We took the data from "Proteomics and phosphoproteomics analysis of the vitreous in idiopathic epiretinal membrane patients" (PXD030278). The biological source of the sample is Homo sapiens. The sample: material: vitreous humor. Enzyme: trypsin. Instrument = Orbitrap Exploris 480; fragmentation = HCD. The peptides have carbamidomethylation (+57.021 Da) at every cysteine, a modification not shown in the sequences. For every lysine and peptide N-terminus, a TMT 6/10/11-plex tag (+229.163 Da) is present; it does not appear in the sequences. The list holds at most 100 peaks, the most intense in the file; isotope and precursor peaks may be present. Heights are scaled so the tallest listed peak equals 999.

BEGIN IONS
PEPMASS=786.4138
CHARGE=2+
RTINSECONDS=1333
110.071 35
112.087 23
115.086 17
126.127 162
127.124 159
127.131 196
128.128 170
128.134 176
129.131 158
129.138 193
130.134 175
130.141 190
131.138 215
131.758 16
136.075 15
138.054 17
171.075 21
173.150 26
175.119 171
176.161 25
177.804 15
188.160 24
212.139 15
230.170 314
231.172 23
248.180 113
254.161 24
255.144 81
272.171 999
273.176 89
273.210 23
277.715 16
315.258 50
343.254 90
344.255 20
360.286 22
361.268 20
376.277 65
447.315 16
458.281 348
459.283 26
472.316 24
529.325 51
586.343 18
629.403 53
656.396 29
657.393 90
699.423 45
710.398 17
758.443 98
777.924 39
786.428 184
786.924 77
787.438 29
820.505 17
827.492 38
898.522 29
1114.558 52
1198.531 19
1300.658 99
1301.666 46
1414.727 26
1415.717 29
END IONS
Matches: {"LN(+0.98)AGLQAASEDPR": "very strong, 99%"}
PTMs: deamidation on N2; Molecular formula: C63[13C]4H111N18[15N]O24; Precursor error: -1.5 ppm; Share of listed intensity explained: 77%; Bonds covered: 7 of 12; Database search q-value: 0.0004
Assigned peaks: 112.087 (immonium R-NH3) | 126.127 (reporter) | 127.124 (reporter) | 127.131 (reporter) | 128.128 (reporter) | 128.134 (reporter) | 129.131 (reporter) | 129.138 (reporter) | 130.134 (reporter) | 130.141 (reporter) | 131.138 (reporter) | 175.119 (y1) | 230.170 (whole tag) | 231.172 (whole tag M+1) | 254.161 (y2-H2O) | 255.144 (y2-NH3) | 272.171 (y2) | 273.176 (y2 M+1) | 315.258 (a1) | 343.254 (b1) | 344.255 (b1 M+1) | 458.281 (b2) | 459.283 (b2 M+1) | 586.343 (b4) | 699.423 (b5) | 898.522 (b7) | 1114.558 (y11) | 1300.658 (b11) | 1301.666 (b11 M+1)